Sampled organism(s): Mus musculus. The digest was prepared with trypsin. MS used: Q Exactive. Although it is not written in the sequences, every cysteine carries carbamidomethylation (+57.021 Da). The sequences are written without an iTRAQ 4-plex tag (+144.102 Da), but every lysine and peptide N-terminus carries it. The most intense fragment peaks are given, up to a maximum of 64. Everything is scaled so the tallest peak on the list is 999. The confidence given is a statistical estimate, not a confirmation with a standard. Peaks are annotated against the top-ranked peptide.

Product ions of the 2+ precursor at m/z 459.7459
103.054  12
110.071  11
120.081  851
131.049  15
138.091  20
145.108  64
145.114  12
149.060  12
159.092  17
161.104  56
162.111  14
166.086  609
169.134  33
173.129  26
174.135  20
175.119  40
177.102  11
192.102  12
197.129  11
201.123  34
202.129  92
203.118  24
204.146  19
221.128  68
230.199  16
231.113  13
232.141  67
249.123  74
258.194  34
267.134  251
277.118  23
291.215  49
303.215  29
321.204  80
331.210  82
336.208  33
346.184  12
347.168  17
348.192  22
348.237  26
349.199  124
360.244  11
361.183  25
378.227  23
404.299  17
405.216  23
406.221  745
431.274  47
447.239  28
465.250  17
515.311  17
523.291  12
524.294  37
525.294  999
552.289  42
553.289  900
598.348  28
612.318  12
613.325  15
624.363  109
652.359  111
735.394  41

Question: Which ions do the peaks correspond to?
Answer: y1 (166.086) | y2 (267.134) | b1 (202.129) | b2 (349.199) | b3 (406.221) | b4 (553.289) | b5 (652.359) | y2-18 (249.123) | y3-18 (348.192) | b6-18 (735.394) | a1 (174.135) | a2 (321.204) | a3 (378.227) | a4 (525.294) | a5 (624.363) | int VT-28 (173.129) | int VT (201.123) | int GFVT (405.216) | imm. F (120.081) | tag ion (145.108)

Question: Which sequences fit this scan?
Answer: GFGFVTF, high, 98%